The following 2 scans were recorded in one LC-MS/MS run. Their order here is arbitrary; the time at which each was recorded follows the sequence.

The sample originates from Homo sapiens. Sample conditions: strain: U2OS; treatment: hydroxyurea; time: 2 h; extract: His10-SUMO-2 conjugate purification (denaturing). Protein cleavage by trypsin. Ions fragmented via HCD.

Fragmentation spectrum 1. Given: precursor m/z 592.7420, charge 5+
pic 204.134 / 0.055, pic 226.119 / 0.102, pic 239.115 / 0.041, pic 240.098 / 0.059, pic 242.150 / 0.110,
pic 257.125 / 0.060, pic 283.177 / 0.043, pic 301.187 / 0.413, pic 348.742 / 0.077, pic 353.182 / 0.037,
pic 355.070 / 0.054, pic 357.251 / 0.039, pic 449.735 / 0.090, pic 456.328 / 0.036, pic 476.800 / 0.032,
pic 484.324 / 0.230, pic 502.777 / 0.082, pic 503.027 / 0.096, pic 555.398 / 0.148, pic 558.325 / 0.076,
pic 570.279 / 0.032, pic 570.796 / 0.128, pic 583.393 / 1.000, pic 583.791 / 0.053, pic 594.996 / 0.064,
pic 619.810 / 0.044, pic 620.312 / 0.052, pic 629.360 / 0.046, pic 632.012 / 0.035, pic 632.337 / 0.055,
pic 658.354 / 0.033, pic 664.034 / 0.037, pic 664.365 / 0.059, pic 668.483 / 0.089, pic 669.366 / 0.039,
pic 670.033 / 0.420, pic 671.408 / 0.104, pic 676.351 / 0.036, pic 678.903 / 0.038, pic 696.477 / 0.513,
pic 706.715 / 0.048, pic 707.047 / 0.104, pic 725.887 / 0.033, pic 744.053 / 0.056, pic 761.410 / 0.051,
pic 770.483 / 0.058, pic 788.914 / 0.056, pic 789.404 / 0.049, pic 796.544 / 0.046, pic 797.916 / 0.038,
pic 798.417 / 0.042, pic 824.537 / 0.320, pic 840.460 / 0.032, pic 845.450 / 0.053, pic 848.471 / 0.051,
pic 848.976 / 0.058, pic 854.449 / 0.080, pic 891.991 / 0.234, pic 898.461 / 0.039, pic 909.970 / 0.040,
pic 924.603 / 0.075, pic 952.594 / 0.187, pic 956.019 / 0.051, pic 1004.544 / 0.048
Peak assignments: y2 at 204.134 | QP internal at 226.119 | y5-H2O^2 at 242.150 | QQ internal at 257.125 | y3-H2O at 283.177 | y3 at 301.187 | b6^2 at 348.742 | a4 at 456.328 | b8^2 at 476.800 | b4 at 484.324 | a5 at 555.398 | y6 at 558.325 | b5 at 583.393 | y18^3 at 594.996 | a6 at 668.483 | y20^3 at 670.033 | y7 at 671.408 | y13^2 at 678.903 | b6 at 696.477 | y8 at 770.483 | a7 at 796.544 | b7 at 824.537 | y17^2 at 848.471 | y17^2 isotope at 848.976 | y18^2 at 891.991 | a8 at 924.603 | b8 at 952.594 | y19^2 at 956.019 | y20^2 at 1004.544
Best candidate: RITLVLQQPQSGGPQGHRHVVLGSLPGK - 99%
Recorded at 49.5 min

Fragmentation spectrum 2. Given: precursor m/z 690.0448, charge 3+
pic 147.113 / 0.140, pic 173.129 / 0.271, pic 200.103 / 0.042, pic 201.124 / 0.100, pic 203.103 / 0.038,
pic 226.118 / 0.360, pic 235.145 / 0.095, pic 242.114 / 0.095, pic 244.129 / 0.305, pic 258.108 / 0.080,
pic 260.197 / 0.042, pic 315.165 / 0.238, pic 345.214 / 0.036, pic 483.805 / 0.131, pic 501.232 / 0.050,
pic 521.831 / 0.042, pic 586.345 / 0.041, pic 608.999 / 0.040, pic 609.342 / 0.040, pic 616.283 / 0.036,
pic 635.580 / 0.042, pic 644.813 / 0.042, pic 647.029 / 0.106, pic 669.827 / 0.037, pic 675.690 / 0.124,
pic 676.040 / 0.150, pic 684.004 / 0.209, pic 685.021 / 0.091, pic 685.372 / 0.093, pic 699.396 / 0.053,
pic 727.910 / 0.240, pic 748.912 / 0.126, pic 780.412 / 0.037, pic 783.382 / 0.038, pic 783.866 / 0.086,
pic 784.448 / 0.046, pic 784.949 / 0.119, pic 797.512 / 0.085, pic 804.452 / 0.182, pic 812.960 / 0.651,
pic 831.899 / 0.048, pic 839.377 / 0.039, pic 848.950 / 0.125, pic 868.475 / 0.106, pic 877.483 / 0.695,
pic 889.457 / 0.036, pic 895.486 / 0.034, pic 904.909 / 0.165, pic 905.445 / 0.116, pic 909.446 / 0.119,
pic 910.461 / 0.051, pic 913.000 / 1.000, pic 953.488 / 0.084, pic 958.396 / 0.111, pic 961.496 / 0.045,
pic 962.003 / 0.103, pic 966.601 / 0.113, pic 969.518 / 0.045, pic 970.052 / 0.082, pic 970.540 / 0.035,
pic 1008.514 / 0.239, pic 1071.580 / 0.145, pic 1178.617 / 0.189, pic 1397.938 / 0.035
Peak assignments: y1 at 147.113 | b2-H2O at 226.118 | b2 at 244.129 | AEG internal at 258.108 | b3 at 315.165 | b5 at 501.232 | y8^2 at 521.831 | y9^2 at 586.345 | y16^3 at 608.999 | y11^2 at 699.396 | y12^2 at 727.910 | y13^2 at 784.448 | y14-NH3^2 at 804.452 | y14^2 at 812.960 | y15-H2O^2 at 868.475 | y15^2 at 877.483 | y16^2 at 913.000 | b17^2 at 961.496 | b17^2 isotope at 962.003
Best candidate: [+43.0058]-SIAEGIGPEERRQTLLQK - 98%
Recorded at 51.9 min